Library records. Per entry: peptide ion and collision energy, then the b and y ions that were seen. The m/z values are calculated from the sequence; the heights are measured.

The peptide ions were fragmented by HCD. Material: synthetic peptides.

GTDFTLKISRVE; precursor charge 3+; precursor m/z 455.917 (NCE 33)
148.060 (3) [y1] 159.076 (22) [b2] 247.129 (3) [y2] 366.224 (25) [y6++] 403.230 (7) [y3] 422.766 (15) [y7++] 473.290 (36) [y8++] 490.262 (54) [y4] 546.824 (42) [y9++] 603.346 (100) [y5]
604.338 (96) [y10++] 654.862 (3) [y11++] 731.441 (59) [y6] 844.525 (26) [y7] 945.573 (14) [y8]

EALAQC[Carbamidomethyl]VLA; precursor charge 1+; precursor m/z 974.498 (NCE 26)
201.087 (20) [b2] 203.139 (7) [y2] 314.171 (41) [b3] 385.208 (30) [b4] 462.238 (22) [y4] 513.267 (51) [b5] 590.297 (19) [y5] 661.334 (13) [y6] 673.297 (74) [b6] 772.366 (100) [b7]
774.418 (9) [y7] 885.450 (42) [b8]

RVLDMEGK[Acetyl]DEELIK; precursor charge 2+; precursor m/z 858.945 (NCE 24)
147.113 (71) [y1] 260.197 (17) [y2] 373.281 (21) [y3] 484.288 (99) [b4] 502.324 (23) [y4] 608.287 (18) [b10++] 631.366 (60) [y5] 672.809 (99) [b11++] 729.351 (64) [b12++] 744.371 (15) [b6]
971.498 (21) [b8] 1086.525 (68) [b9] 1215.567 (46) [b10] 1233.603 (72) [y10] 1344.610 (67) [b11] 1457.694 (100) [b12] 1570.778 (82) [b13]

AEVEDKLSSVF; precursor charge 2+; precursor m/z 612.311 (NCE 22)
166.086 (100) [y1] 201.087 (90) [b2] 265.155 (22) [y2] 300.155 (26) [b3] 352.187 (5) [y3] 393.206 (1) [b7++] 429.198 (9) [b4] 436.722 (2) [b8++] 439.219 (3) [y4] 480.238 (10) [b9++]
512.271 (39) [y9++] 544.225 (7) [b5] 552.303 (2) [y5] 576.793 (2) [y10++] 672.320 (7) [b6] 680.398 (6) [y6] 785.404 (13) [b7] 795.425 (30) [y7] 872.436 (20) [b8] 924.467 (66) [y8]
959.468 (63) [b9] 1023.536 (76) [y9] 1058.536 (68) [b10]

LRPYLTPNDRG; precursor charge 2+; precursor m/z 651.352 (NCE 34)
232.140 (43) [y2] 270.192 (47) [b2] 347.167 (2) [y3] 367.245 (1) [b3] 372.724 (2) [b6++] 516.759 (16) [y9++] 530.309 (3) [b4] 558.263 (17) [y5] 594.810 (8) [y10++] 613.836 (9) [b10++]
643.393 (7) [b5] 659.311 (13) [y6] 744.440 (15) [b6] 772.395 (14) [y7] 935.458 (9) [y8] 955.536 (3) [b8] 1032.511 (100) [y9] 1070.563 (23) [b9]

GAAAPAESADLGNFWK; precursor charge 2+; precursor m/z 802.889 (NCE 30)
129.066 (15) [b2] 147.113 (4) [y1] 200.103 (100) [b3] 271.140 (17) [b4] 333.192 (11) [y2] 480.261 (4) [y3] 651.325 (12) [y5] 667.822 (43) [y12++] 703.341 (4) [y13++] 764.409 (28) [y6]
879.436 (17) [y7] 950.473 (15) [y8] 1037.505 (33) [y9] 1166.548 (24) [y10] 1237.585 (25) [y11] 1334.638 (82) [y12]

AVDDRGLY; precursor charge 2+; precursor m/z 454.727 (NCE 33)
171.113 (11) [b2] 182.081 (27) [y1] 286.140 (1) [b3] 295.165 (2) [y2] 508.288 (8) [y4] 557.268 (4) [b5] 614.289 (6) [b6] 623.315 (24) [y5] 727.373 (8) [b7] 738.342 (100) [y6]
837.410 (7) [y7]

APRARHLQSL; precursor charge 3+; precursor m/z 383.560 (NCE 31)
110.071 (31) [Imm-H] 132.102 (51) [y1] 169.097 (2) [b2] 219.134 (31) [y2] 276.672 (18) [b5++] 325.198 (8) [b3] 345.201 (100) [b6++] 396.235 (2) [b4] 401.743 (81) [b7++] 465.773 (90) [b8++]
509.289 (21) [b9++] 539.317 (5) [y9++] 552.336 (32) [b5] 689.395 (2) [b6] 802.479 (2) [b7]

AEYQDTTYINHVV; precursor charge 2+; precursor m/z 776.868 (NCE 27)
201.087 (65) [b2] 217.155 (3) [y2] 354.214 (22) [y3] 364.150 (23) [b3] 468.257 (43) [y4] 492.209 (13) [b4] 581.341 (38) [y5] 595.296 (10) [y10++] 607.236 (12) [b5] 668.794 (11) [b11++]
676.828 (36) [y11++] 708.284 (8) [b6] 718.328 (3) [b12++] 741.349 (3) [y12++] 744.404 (35) [y6] 809.331 (3) [b7] 845.452 (33) [y7] 946.499 (42) [y8] 972.395 (5) [b8] 1061.526 (100) [y9]
1189.585 (31) [y10] 1352.648 (23) [y11]

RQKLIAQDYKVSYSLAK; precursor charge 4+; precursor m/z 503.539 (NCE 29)
147.113 (55) [y1] 207.135 (2) [b3++] 218.150 (19) [y2] 263.677 (30) [b4++] 285.167 (6) [b2] 320.219 (15) [b5++] 331.234 (4) [y3] 355.737 (6) [b6++] 384.219 (8) [y7++] 413.262 (34) [b3]
415.575 (2) [b10+++] 418.266 (15) [y4] 419.767 (6) [b7++] 448.266 (11) [y8++] 448.598 (28) [b11+++] 477.280 (100) [b8++] 477.609 (8) [b12+++] 495.936 (4) [y13+++] 526.346 (25) [b4] 529.798 (68) [y9++]
558.812 (17) [b9++] 560.974 (4) [b14+++] 576.329 (4) [y15+++] 581.329 (19) [y5] 587.311 (21) [y10++] 598.668 (4) [b15+++] 622.348 (4) [b16+++] 622.859 (26) [b10++] 639.430 (11) [b5] 651.340 (23) [y11++]
668.361 (64) [y6] 672.393 (8) [b11++] 686.859 (51) [y12++] 710.467 (4) [b6] 743.401 (30) [y13++] 767.430 (42) [y7] 895.525 (6) [y8] 1173.615 (4) [y10]

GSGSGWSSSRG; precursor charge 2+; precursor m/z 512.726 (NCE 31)
145.061 (18) [b2] 202.082 (4) [b3] 289.114 (9) [b4] 319.172 (6) [y3] 340.162 (5) [y6++] 346.136 (3) [b5] 368.672 (2) [y7++] 406.204 (24) [y4] 412.188 (2) [y8++] 475.210 (6) [b10++]
493.237 (100) [y5] 532.215 (4) [b6] 679.316 (34) [y6] 736.337 (60) [y7] 823.369 (18) [y8] 880.391 (21) [y9]

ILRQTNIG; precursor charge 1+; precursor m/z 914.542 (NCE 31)
227.175 (16) [b2] 383.277 (100) [b3] 511.335 (27) [b4] 726.426 (26) [b6] 839.510 (48) [b7]

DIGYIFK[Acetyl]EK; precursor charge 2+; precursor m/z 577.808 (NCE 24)
147.113 (3) [y1] 229.118 (24) [b2] 276.155 (3) [y2] 286.140 (17) [b3] 435.242 (2) [y6++] 446.261 (7) [y3] 449.203 (10) [b4] 463.753 (3) [y7++] 520.295 (3) [y8++] 562.287 (5) [b5]
593.329 (30) [y4] 706.413 (41) [y5] 869.477 (16) [y6] 926.498 (100) [y7]

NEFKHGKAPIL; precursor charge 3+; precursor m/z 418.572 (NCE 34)
132.102 (100) [y1] 244.093 (34) [b2] 245.186 (9) [y2] 342.239 (18) [y3] 368.229 (12) [y7++] 391.161 (9) [b3] 413.276 (5) [y4] 456.738 (12) [b8++] 505.264 (13) [b9++] 505.811 (6) [y9++]
598.392 (6) [y6] 713.337 (9) [b6] 735.451 (14) [y7] 841.432 (7) [b7] 912.469 (8) [b8]